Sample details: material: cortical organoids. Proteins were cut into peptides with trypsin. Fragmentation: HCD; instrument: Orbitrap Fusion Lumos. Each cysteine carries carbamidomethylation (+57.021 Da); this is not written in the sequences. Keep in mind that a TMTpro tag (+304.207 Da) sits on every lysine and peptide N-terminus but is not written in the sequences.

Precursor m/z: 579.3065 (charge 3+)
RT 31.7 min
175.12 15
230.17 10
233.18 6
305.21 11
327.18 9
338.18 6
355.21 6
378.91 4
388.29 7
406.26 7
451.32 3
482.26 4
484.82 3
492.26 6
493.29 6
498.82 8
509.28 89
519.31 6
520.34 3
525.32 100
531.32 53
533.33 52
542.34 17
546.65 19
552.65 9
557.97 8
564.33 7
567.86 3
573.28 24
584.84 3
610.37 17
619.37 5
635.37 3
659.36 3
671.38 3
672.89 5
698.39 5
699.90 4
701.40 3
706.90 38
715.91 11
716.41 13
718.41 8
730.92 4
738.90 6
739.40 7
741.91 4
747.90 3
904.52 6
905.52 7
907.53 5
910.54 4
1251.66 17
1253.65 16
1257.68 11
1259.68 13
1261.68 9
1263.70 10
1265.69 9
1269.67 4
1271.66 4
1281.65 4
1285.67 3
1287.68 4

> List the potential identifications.
TSAKS[+79.9663]PGPM[+15.9949]R [99%]

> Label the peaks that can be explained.
175.12 is y1 | 305.21 is whole tag | 355.21 is y3-CH4SO | 406.26 is b1 | 493.29 is b2 | 498.82 is b4^2 | 509.28 is y5-CH4SO | 533.33 is b5-H3PO4^2 | 546.65 is parent-H3PO4^3 | 557.97 is parent-CH4SO^3 | 564.33 is b3 | 573.28 is y5 | 610.37 is b7-H3PO4^2 | 659.36 is b7^2

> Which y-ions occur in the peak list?
y1 and y5.